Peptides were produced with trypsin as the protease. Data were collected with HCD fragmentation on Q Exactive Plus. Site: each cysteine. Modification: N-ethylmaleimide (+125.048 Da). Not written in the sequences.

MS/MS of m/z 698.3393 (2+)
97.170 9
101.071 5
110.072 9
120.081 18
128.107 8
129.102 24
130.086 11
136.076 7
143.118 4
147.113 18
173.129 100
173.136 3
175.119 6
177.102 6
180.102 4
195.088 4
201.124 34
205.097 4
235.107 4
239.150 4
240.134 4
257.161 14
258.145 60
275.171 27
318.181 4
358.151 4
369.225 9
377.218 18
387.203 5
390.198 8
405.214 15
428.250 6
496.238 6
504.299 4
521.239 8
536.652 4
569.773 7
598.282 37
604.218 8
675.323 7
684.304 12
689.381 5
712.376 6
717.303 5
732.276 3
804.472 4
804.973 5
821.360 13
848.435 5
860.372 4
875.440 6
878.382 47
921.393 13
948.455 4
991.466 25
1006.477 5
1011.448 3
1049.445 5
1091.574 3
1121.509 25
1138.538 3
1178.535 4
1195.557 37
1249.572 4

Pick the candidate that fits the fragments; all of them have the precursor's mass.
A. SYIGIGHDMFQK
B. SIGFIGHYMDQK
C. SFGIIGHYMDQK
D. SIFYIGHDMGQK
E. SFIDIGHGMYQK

Answer: B
In terms of matched b and y ions, the counts are 4 for A, 21 for B, 16 for C, 7 for D and 5 for E.

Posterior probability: 99%
Matched peaks:
- y1, 147.113
- y2, 275.171
- y3, 390.198
- y4, 521.239
- y5, 684.304
- y6, 821.360
- y7, 878.382
- y8, 991.466
- y8^2, 496.238
- y9, 1138.538
- y9^2, 569.773
- y10, 1195.557
- y10^2, 598.282
- b2, 201.124
- b3, 258.145
- b4, 405.214
- b7, 712.376
- b8, 875.440
- b9, 1006.477
- b10, 1121.509
- b11, 1249.572
- y1-H2O, 129.102
- y1-NH3, 130.086
- y2-H2O, 257.161
- y7-H2O, 860.372
- y10-NH3, 1178.535
- b3-H2O, 240.134
- b4-H2O, 387.203
- a2, 173.129
- a4, 377.218
- int GF-CO, 177.102
- int GH, 195.088
- int GF, 205.097
- int IGF, 318.181
- int GHY, 358.151
- imm Q, 101.071
- imm H, 110.072
- imm F, 120.081
- imm Y, 136.076